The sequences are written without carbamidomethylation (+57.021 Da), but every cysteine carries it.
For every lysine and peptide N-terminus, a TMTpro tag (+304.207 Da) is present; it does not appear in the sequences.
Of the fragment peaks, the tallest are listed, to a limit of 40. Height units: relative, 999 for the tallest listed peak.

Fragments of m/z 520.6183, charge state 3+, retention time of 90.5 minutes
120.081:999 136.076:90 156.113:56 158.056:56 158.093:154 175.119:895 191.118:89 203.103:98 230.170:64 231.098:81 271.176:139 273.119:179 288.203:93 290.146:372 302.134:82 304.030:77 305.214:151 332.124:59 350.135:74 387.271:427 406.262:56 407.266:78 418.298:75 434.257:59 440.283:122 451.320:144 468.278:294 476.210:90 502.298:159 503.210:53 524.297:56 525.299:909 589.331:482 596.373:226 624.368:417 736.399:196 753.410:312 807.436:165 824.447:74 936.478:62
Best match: YGVEAFSDVLR (very strong, 99%)
PTMs: only the fixed ones
Formula: C65[13C]7H111N15[15N]2O21
Theoretical neutral mass: 1558.8316 Da
Precursor mass error: +0.9 ppm
Explained intensity: 80%
Bonds covered: 10 of 10
Precursor neutral mass: 1558.833 Da
Identified fragments:
120.081  imm. F
136.076  imm. Y
158.093  y1-NH3
175.119  y1
271.176  y2-NH3
288.203  y2
302.134  internal SDV
305.214  tag ion
332.124  internal FSD-H2O
350.135  internal FSD
387.271  y3
440.283  a1
468.278  b1
502.298  y4
525.299  b2
589.331  y5
596.373  a3
624.368  b3
736.399  y6
753.410  b4
807.436  y7
824.447  b5
936.478  y8

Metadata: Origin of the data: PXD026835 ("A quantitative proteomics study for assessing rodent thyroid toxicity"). The sample under study is from Rattus norvegicus. The peptides result from digestion with trypsin. The fragmentation method was HCD, and the measurements were made on Q Exactive HF.